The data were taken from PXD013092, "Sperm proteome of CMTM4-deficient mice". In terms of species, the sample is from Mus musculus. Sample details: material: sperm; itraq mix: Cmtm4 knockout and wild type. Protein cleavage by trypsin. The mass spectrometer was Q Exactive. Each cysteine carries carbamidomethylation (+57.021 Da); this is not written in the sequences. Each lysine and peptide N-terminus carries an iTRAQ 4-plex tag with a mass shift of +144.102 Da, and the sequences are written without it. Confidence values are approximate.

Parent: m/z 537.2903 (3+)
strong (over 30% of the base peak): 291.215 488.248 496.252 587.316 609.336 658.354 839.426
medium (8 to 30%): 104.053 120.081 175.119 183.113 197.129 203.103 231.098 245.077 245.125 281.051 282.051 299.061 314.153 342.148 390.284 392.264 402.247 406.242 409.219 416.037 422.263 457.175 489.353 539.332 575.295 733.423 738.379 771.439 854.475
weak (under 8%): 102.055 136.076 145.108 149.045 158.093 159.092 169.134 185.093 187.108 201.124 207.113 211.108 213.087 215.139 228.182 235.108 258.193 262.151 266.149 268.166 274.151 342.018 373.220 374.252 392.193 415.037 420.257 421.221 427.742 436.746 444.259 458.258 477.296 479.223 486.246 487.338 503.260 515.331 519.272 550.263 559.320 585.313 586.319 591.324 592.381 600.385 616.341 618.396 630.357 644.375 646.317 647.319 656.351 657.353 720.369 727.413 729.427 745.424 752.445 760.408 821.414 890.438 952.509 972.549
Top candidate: LDDVAITELSFSR (confidence 99%)
Modified residues: only the fixed ones
Chemical formula: C68[13C]3H116N17[15N]O24
Mass error: +0.6 ppm
Intensity explained: 53%
From protein: Prohibitin-2 (Phb2, O35129)
Organism: Mus musculus
Peaks accounted for: y1 = 175.119 | y2 = 262.151 | y3 = 409.219 | y4 = 496.252 | y5 = 609.336 | y6 = 738.379 | y7 = 839.426 | y8 = 952.509 | b1 = 258.193 | b2 = 373.220 | b3 = 488.248 | b4 = 587.316 | b5 = 658.354 | b6 = 771.439 | y1-NH3 = 158.093 | y2-NH3 = 245.125 | y3-NH3 = 392.193 | y4-NH3 = 479.223 | y5-H2O = 591.324 | y6-H2O = 720.369 | y7-H2O = 821.414 | b7-H2O = 854.475 | a4 = 559.320 | a5 = 630.357 | internal LS-H2O = 183.113 | internal IT-H2O = 197.129 | internal LS = 201.124 | internal TE-CO = 203.103 | internal SF-CO = 207.113 | internal TE-H2O = 213.087 | internal IT = 215.139 | internal TE = 231.098 | internal SF = 235.108 | E immonium = 102.055 | F immonium = 120.081 | tag ion = 145.108